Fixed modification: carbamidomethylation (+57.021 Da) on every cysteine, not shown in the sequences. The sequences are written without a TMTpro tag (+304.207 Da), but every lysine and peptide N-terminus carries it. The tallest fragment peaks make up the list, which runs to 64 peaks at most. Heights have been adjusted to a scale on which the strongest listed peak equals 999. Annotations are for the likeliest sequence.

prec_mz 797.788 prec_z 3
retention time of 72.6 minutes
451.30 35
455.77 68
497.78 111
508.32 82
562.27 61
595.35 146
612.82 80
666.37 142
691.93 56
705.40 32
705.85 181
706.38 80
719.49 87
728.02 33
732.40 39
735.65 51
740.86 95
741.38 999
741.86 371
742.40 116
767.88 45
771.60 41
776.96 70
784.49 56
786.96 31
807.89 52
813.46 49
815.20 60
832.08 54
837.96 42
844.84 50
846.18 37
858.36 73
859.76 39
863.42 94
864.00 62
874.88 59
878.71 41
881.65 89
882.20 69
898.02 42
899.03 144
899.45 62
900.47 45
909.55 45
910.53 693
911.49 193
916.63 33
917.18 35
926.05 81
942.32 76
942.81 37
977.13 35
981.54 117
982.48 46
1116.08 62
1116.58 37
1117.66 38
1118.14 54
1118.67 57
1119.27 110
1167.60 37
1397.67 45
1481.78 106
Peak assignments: 451.30: y1, 455.77: y6++, 497.78: b4++, 508.32: y2, 562.27: b5++, 595.35: y3, 612.82: b6++, 666.37: y4, 705.85: b7++, 732.40: b8-H2O++, 741.38: b8++, 813.46: y5, 863.42: b10++, 899.03: b11++, 910.53: y6, 911.49: y6 M+1, 981.54: y7, 982.48: y7 M+1, 1167.60: y8, 1397.67: y10, 1481.78: b8
Assignment: KAADETWAPFASGK
Match confidence: 99%
PTMs: only the fixed ones
Molecular formula: C91[13C]21H174N20[15N]6O30
Bond coverage: 10 of 13
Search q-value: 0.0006
Stretches of unproven order: K1-D4

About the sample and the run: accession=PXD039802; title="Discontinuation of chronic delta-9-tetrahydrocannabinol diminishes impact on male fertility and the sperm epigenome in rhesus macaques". Material from Macaca mulatta was analysed. The sample: run type: fraction series; material: seminal fluid; mixed conditions: pre-THC, moderate THC, heavy THC and post-discontinuation samples plus pooled reference. Cleavage enzyme: trypsin. The spectra were recorded on Orbitrap Fusion. MS2 resolution: low (0.5 m/z tolerance).